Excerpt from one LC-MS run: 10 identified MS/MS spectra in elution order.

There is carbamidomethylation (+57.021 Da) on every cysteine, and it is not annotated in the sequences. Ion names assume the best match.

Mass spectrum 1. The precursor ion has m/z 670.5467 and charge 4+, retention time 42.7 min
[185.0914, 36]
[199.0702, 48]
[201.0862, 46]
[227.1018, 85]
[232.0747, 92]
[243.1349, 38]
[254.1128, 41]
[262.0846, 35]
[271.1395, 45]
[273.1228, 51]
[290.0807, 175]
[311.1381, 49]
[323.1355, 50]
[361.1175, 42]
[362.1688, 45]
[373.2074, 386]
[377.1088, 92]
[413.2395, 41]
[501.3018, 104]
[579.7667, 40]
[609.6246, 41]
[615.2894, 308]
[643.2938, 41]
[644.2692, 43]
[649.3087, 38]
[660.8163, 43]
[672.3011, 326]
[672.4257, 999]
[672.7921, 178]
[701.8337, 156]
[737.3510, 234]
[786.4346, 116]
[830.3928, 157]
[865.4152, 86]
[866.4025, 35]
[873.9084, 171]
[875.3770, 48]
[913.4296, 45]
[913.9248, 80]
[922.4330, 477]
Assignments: 373.2074 is y3 +PEK | 501.3018 is y4 +K | 786.4346 is y7 +N(deam)AV | 701.8337 is y12++ | 737.3510 is y13++ +A | 830.3928 is y14++ +W | 873.9084 is y15++ +S | 922.4330 is y16++ +P | 615.2894 is y16+++ | 201.0862 is b2 +EA | 649.3087 is y11-H2O++ | 913.4296 is y16-H2O++ | 913.9248 is y16-NH3++ | 254.1128 is b3-H2O | 185.0914 is int(PS) | 227.1018 is int(PE) | 232.0747 is int(AC) | 262.0846 is int(CE-CO) | 290.0807 is int(CE) | 361.1175 is int(ACE) | 377.1088 is int(CES) | 644.2692 is int(PSWASD)
Proposed sequence: EAACESSTPSWASDHNYN(deam)AVKPEK
Reliability: high
Also possible: EAACESSTPSWASDHN(deam)YNAVKPEK (very low)
Positional isomers that this scan does not fully resolve.
Modified residues: deamidation on N18; Intensity explained: 57%

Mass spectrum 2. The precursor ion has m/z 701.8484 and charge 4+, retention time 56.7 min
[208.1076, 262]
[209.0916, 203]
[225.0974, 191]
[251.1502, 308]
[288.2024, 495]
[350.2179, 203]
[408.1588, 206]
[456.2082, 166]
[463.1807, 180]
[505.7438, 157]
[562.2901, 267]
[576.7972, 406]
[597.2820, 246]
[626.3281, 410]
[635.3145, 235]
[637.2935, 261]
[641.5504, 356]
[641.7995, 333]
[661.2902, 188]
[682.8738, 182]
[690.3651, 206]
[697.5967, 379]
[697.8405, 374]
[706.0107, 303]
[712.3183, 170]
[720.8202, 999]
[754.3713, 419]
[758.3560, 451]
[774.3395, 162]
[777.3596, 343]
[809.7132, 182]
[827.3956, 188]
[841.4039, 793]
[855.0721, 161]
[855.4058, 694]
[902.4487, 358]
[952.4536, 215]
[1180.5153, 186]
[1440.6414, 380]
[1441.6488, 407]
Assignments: 288.2024 is y2 +LR | 754.3713 is y6 | 841.4039 is y7 +S | 1180.5153 is y10 +SDH | 1440.6414 is y12 +PY | 720.8202 is y12++ | 777.3596 is y13++ +I | 597.2820 is y15+++ +HV | 855.0721 is y22+++ | 641.5504 is y22++++ | 690.3651 is b6 | 902.4487 is b8 +PD | 576.7972 is b10++ +IH | 626.3281 is b11++ +V | 682.8738 is b12++ +I | 712.3183 is y12-NH3++ | 697.5967 is prec-NH3++++ | 225.0974 is int(HS) | 251.1502 is int(IH) | 350.2179 is int(IHV) | 463.1807 is int(PYSD) | 641.7995 is y22++++ iso1 | 1441.6488 is y12 iso1
Proposed sequence: KIHSSHPDIHVIPYSDHSSYSELR
Reliability: high
Modified residues: none; Intensity explained: 64%

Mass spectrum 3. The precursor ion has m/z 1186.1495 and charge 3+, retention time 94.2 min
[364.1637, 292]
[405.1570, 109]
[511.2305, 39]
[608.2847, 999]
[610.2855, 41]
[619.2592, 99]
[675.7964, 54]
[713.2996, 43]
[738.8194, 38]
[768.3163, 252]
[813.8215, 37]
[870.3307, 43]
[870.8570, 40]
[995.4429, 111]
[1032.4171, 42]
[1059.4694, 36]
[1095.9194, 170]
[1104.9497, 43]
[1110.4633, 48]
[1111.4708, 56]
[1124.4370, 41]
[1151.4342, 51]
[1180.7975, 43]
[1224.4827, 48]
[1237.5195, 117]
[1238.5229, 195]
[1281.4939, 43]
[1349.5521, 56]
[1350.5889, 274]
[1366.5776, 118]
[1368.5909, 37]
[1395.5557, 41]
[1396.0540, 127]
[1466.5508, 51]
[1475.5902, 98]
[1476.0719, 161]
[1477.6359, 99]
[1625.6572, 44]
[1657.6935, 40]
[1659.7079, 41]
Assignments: 364.1637 is y3 +CGK | 511.2305 is y4 +F | 608.2847 is y5 +P | 768.3163 is y6 +C | 995.4429 is y8 +NL | 1110.4633 is y9 +D | 1238.5229 is y10 +Q | 1366.5776 is y11 +Q | 1657.6935 is y13 +YQ | 713.2996 is b6 | 1124.4370 is b9 +HNC | 1237.5195 is b10 +L | 619.2592 is b10++ | 1350.5889 is b11 +I | 675.7964 is b11++ | 1625.6572 is b13 +CD | 1095.9194 is b17++ | 1281.4939 is b20++ +QQD | 1349.5521 is y11-NH3 | 1477.6359 is y12-NH3 | 738.8194 is y12-H2O++ | 1151.4342 is b18-NH3++ | 1466.5508 is b23-NH3++ | 405.1570 is int(CPF) | 1111.4708 is y9 iso1
Proposed sequence: SSSQWHHNCLICDNCYQQQDNLCPFCGK
Reliability: very high
Modified residues: only the fixed ones; Intensity explained: 80%

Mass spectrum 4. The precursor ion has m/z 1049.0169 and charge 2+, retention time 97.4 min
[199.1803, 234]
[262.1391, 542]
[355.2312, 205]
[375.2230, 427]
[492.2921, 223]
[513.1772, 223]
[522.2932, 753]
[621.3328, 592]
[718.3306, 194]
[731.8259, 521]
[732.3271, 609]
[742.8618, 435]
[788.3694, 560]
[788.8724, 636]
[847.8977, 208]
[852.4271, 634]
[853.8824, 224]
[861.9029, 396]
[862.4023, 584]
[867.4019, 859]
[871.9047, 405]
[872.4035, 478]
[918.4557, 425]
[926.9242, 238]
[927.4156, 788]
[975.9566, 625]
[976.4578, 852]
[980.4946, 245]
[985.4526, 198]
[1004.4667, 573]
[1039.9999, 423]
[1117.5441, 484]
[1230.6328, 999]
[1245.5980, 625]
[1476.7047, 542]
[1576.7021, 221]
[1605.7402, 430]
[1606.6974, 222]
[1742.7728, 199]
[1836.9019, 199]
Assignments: 262.1391 is y2 +DK | 375.2230 is y3 +I | 522.2932 is y4 +F | 852.4271 is y7 +GCL | 980.4946 is y8 +Q | 1230.6328 is y10 +HL | 1476.7047 is y12 +MD | 1605.7402 is y13 +E | 1742.7728 is y14 +H | 871.9047 is y14++ | 355.2312 is b3 +IIQ | 492.2921 is b4 +H | 621.3328 is b5 +E | 867.4019 is b7 +MD | 1004.4667 is b8 +H | 1117.5441 is b9 +L | 1245.5980 is b10 +Q | 731.8259 is b12++ +GC | 788.3694 is b13++ +L | 861.9029 is b14++ +F | 918.4557 is b15++ +I | 975.9566 is b16++ +D | 926.9242 is y15-H2O++ | 927.4156 is y15-NH3++ | 199.1803 is a2 | 1039.9999 is prec-H2O++ | 513.1772 is int(HEMD) | 732.3271 is b12++ iso1 | 788.8724 is b13++ iso1 | 862.4023 is b14++ iso1 | 872.4035 is y14++ iso1 | 976.4578 is b16++ iso1
Proposed sequence: IIQHEMDHLQGCLFIDK
Reliability: very high
Modified residues: only the fixed ones; Intensity explained: 90%

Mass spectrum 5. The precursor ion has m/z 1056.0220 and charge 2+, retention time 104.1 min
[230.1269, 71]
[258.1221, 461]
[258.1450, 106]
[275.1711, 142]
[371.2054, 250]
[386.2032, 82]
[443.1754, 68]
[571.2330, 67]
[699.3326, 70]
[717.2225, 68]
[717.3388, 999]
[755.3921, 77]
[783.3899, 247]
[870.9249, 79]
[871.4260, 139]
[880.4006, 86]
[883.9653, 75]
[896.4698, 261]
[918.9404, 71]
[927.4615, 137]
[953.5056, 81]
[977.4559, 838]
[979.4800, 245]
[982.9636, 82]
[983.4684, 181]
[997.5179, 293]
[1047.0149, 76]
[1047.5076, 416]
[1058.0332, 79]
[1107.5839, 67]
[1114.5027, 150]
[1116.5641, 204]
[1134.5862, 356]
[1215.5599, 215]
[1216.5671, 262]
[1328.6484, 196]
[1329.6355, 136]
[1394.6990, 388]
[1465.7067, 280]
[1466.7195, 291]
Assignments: 275.1711 is y2 +QK | 717.3388 is y6 | 880.4006 is y7 +Y | 977.4559 is y8 +P | 1114.5027 is y9 +H | 1215.5599 is y10 +T | 1328.6484 is y11 +L | 1465.7067 is y12 +H | 870.9249 is y14++ +FQ | 927.4615 is y15++ +L | 258.1221 is b2 +AW | 371.2054 is b3 +L | 783.3899 is b6 +FQH | 896.4698 is b7 +L | 997.5179 is b8 +T | 1134.5862 is b9 +H | 1394.6990 is b11 +PY | 918.9404 is b15++ | 982.9636 is b16++ +Q | 258.1450 is y2-NH3 | 386.2032 is y3-H2O | 699.3326 is y6-H2O | 1116.5641 is b9-H2O | 230.1269 is a2 | 755.3921 is a6 | 1047.0149 is prec-H2O++ | 1047.5076 is prec-NH3++ | 443.1754 is int(PSEE) | 571.2330 is int(PSEEQ) | 871.4260 is y14++ iso1 | 983.4684 is b16++ iso1 | 1216.5671 is y10 iso1 | 1466.7195 is y12 iso1
Proposed sequence: AWLFQHLTHPYPSEEQK
Reliability: very high
Modified residues: none; Intensity explained: 91%

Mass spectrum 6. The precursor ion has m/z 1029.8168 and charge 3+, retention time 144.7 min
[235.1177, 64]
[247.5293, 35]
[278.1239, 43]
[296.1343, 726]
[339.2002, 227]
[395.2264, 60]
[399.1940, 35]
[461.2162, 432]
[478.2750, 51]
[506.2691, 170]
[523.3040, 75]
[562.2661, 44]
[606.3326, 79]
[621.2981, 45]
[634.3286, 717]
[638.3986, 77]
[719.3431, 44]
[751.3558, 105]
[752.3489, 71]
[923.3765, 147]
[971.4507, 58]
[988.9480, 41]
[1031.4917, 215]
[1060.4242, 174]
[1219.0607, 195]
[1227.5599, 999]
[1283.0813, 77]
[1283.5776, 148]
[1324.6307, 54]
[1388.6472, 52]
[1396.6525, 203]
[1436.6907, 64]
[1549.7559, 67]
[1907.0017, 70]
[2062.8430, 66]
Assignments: 461.2162 is y4 | 562.2661 is y5 +T | 923.3765 is y9 | 1060.4242 is y10 +H | 1227.5599 is y23++ | 1396.6525 is y26++ +PLQ | 296.1343 is b3 +TGH | 506.2691 is b5 +PL | 634.3286 is b6 +Q | 1283.0813 is y24-NH3++ | 278.1239 is b3-H2O | 478.2750 is a5 | 606.3326 is a6 | 235.1177 is int(HP) | 339.2002 is int(PLQ) | 395.2264 is int(PPLS) | 1283.5776 is y24-NH3++ iso1
Proposed sequence: TGHPLQPPLSPLELMEASEHGGCSTPGCK
Reliability: high
Modified residues: only the fixed ones; Intensity explained: 76%

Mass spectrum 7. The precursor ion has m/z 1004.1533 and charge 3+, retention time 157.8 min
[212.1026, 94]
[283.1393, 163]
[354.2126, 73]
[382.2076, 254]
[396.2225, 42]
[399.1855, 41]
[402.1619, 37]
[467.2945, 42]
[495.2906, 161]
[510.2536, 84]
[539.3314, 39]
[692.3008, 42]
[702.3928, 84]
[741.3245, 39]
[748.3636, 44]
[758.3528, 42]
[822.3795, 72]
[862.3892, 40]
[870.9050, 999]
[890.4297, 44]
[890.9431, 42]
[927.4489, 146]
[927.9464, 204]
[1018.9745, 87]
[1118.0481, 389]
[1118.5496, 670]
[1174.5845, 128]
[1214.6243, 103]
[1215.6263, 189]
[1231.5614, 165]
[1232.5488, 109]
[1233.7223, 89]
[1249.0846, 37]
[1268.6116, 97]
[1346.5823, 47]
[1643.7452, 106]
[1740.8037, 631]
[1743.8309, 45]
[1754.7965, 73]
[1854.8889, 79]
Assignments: 1231.5614 is y9 | 1346.5823 is y10 +D | 1643.7452 is y13 +PSL | 822.3795 is y13++ | 1740.8037 is y14 +P | 870.9050 is y14++ | 927.4489 is y15++ +L | 1118.0481 is y19++ | 1174.5845 is y20++ +L | 1268.6116 is y22++ +GM | 862.3892 is y14-NH3++ | 758.3528 is b8-H2O | 212.1026 is int(PN) | 283.1393 is int(PNA) | 382.2076 is int(PNAV) | 396.2225 is int(LPNA) | 495.2906 is int(PNAVL) | 510.2536 is int(PPSLD) | 927.9464 is y15++ iso1 | 1118.5496 is y19++ iso1
Proposed sequence: VSSNSGMLPNAVLPPSLDHNYAQWQER
Reliability: high
Modified residues: none; Intensity explained: 77%

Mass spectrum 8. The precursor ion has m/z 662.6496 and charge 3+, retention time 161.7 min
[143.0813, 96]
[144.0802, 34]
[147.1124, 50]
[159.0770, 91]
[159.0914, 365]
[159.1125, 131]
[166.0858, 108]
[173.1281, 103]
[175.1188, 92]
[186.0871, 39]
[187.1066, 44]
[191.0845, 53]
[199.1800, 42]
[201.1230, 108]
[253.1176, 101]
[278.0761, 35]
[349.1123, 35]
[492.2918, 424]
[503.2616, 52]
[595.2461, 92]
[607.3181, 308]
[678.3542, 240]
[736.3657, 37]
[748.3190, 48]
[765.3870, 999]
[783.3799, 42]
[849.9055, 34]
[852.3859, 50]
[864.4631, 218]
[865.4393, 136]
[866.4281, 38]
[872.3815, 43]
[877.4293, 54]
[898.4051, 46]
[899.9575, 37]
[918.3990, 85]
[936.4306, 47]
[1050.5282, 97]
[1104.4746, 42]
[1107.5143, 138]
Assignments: 175.1188 is y1 +R | 492.2918 is y4 +GFL | 607.3181 is y5 +D | 678.3542 is y6 +A | 765.3870 is y7 +S | 864.4631 is y8 +V | 1050.5282 is y9 +W | 201.1230 is b2 +LS | 918.3990 is b10-H2O | 1104.4746 is b11-H2O | 173.1281 is a2 | 159.0770 is int(SA) | 159.1125 is int(VS-CO) | 187.1066 is int(VS) | 159.0914 is imm W
Proposed sequence: LSGSSLCSGSWVSADGFLR
Reliability: high
Modified residues: only the fixed ones; Intensity explained: 69%

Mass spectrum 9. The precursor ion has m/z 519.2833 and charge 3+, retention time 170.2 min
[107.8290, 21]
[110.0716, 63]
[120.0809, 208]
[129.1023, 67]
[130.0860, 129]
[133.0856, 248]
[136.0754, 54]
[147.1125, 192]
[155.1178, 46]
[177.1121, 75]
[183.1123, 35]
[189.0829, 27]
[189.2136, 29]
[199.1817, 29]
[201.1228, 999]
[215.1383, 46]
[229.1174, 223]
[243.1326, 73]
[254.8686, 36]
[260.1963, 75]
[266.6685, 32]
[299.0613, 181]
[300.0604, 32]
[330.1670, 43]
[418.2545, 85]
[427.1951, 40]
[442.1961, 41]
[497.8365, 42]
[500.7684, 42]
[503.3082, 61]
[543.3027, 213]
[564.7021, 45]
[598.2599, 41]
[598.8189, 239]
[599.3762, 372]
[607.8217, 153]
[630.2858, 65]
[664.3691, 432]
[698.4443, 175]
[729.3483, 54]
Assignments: 147.1125 is y1 +K | 260.1963 is y2 +I | 599.3762 is y5 +PEL | 698.4443 is y6 +V | 418.2545 is y7++ +H | 543.3027 is y9++ +SY | 607.8217 is y10++ +E | 664.3691 is y11++ +L | 229.1174 is b2 +N(deam)L | 129.1023 is y1-H2O | 130.0860 is y1-NH3 | 598.8189 is y10-H2O++ | 201.1228 is a2 | 215.1383 is int(LE-CO) | 243.1326 is int(LE) | 330.1670 is int(LES) | 110.0716 is imm H | 136.0754 is imm Y
Proposed sequence: N(deam)LLESYHVPELIK
Reliability: very high
Modified residues: deamidation on N1; Intensity explained: 72%

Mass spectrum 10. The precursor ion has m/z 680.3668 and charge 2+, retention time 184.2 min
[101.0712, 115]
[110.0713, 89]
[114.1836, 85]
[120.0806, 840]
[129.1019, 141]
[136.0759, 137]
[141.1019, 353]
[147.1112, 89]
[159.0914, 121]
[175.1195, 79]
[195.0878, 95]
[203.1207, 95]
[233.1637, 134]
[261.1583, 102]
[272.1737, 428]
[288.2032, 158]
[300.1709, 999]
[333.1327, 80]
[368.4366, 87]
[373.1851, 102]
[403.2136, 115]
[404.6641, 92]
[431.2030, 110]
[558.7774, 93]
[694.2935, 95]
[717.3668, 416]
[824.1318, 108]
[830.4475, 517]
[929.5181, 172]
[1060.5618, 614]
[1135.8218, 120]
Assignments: 175.1195 is y1 +R | 272.1737 is y2 +P | 403.2136 is y3 +M | 717.3668 is y6 +NTV | 830.4475 is y7 +L | 929.5181 is y8 +V | 1060.5618 is y9 +M | 300.1709 is b2 +LW | 431.2030 is b3 +M | 159.0914 is imm W
Proposed sequence: LWMVLNTVMPR
Reliability: very high
Modified residues: none; Intensity explained: 53%

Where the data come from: The sample material stems from Homo sapiens. Sample conditions: strain: K562; treatment: none (nuclear proteome); extract: nuclear extract, FASP digest; method: label-free, SAX fractionation; fraction: SAX pH 5. The protease used was trypsin. Dissociation method: HCD.